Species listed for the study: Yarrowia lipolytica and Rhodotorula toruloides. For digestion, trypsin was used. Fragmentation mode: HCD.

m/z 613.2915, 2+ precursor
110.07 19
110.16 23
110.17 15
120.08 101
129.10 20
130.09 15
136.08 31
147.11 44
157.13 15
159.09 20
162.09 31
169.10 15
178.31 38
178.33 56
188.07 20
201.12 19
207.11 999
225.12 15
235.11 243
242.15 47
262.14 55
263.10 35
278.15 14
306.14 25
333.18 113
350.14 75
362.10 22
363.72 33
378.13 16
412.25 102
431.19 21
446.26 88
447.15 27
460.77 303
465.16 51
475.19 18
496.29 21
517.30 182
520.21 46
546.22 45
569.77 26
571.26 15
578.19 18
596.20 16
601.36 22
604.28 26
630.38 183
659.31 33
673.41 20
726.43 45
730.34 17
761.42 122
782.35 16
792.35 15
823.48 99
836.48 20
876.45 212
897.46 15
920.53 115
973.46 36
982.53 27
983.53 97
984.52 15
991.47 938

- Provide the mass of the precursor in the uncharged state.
  Neutral mass: 1224.568 Da; formula: (m/z − 1.00728) × 2.

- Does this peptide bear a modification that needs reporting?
  The answer is no.

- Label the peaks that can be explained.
  y1 +K (147.11), y2 +D (262.14), y3 +A (333.18), y4 +L (446.26), y5 +A (517.30), y6 +L (630.38), y7 +M (761.42), y8 +D (876.45), y9 +D (991.47), y10^2+ +F (569.77), b2 +SF (235.11), b3 +D (350.14), b4 +D (465.16), b5 +M (596.20), y1-H2O (129.10), y1-NH3 (130.09), y9-H2O (973.46), b4-H2O (447.15), b5-H2O (578.19), a2 (207.11), int(FD) (263.10), int(DDM) (362.10), int(FDD) (378.13), int(DMLA) (431.19), int(DDML) (475.19), F immonium (120.08)

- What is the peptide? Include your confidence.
    SFDDMLALADK [confident, 99%]
Looks chimeric with: SFAPPPLFPPR, 2+, precursor 613.34. Ions: b3 (306.14), y6 (726.43), y7 (823.48), y8 (920.53)